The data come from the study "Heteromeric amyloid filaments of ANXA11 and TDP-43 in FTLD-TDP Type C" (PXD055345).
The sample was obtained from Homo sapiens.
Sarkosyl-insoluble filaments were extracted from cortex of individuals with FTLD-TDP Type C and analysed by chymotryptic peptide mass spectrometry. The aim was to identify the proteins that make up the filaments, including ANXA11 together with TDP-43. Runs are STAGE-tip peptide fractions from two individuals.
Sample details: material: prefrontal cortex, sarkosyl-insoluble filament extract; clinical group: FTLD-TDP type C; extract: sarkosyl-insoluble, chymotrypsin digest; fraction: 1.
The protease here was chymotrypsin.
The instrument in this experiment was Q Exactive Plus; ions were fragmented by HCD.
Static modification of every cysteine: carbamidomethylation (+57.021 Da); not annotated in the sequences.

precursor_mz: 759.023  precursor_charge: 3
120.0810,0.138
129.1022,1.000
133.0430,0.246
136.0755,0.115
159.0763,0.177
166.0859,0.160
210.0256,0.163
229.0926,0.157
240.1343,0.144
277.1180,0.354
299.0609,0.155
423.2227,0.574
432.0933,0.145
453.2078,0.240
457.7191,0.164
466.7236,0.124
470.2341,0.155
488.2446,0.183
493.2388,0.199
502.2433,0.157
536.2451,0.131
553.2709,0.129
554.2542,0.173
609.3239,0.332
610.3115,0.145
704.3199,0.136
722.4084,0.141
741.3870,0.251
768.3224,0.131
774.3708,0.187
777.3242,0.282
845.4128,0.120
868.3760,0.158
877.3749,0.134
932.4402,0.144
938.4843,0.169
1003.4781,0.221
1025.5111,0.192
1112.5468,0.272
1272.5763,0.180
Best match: [Acetyl]-SARKSSDASACSSSEISVKEF
Reliability: 0.99
Could also be: -
Mods: acetylation on the N-terminus
Cleavages seen: 12 of 20
Species: Homo sapiens
Residues the ladder does not order: S1-D7, S14-E15, K19-E20
Ions assigned: 120.0810 [Imm-F], 133.0430 [Imm-C(cam)], 159.0763 [internal AS], 166.0859 [y1], 277.1180 [y2-H2O], 423.2227 [y3], 457.7191 [b9-H2O 2+], 466.7236 [b9 2+], 493.2388 [b10-H2O 2+], 502.2433 [b10 2+], 609.3239 [y5], 722.4084 [y6], 768.3224 [b15-H2O 2+], 774.3708 [b7], 777.3242 [b15 2+], 845.4128 [b8], 868.3760 [b17-H2O 2+], 877.3749 [b17 2+], 932.4402 [b9], 938.4843 [y8], 1003.4781 [b10], 1025.5111 [y9], 1112.5468 [y10], 1272.5763 [y11]